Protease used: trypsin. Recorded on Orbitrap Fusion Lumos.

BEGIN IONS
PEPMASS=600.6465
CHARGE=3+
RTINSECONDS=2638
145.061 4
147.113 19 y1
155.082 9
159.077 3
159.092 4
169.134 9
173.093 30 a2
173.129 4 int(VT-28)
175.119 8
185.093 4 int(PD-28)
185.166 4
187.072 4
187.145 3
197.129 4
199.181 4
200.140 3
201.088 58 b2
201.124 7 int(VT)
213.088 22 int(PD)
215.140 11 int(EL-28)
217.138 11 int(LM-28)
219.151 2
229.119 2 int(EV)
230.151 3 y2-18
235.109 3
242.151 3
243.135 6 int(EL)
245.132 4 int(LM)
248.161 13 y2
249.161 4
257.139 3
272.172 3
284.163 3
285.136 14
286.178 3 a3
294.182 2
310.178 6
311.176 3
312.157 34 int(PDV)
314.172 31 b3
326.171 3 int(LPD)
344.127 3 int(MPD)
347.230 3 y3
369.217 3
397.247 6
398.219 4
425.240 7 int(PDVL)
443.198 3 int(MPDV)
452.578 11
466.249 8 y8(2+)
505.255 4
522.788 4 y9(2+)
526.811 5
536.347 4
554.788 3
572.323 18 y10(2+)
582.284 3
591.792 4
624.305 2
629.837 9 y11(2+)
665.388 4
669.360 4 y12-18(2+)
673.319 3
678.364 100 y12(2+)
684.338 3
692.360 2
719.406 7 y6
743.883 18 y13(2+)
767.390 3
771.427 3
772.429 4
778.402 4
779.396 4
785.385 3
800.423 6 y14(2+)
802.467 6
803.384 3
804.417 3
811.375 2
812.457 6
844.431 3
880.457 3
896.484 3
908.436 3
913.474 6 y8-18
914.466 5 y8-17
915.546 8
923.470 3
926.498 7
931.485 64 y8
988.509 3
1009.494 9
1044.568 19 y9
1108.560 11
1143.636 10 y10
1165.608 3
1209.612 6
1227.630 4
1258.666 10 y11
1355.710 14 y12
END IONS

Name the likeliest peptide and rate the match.
AELMPDVLPDRSEVTK
Assignment confidence: 0.99
Competing matches: n/a

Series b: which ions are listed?
b2 and b3.

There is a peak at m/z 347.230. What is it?
It is y3 at m/z 347.230: the last 3 residues (VTK), charge 1+.

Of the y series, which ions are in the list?
y1, y2, y3, y6, y8, y9, y10, y11, y12, y13 and y14.

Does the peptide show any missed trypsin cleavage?
Missed sites: 1, after R11.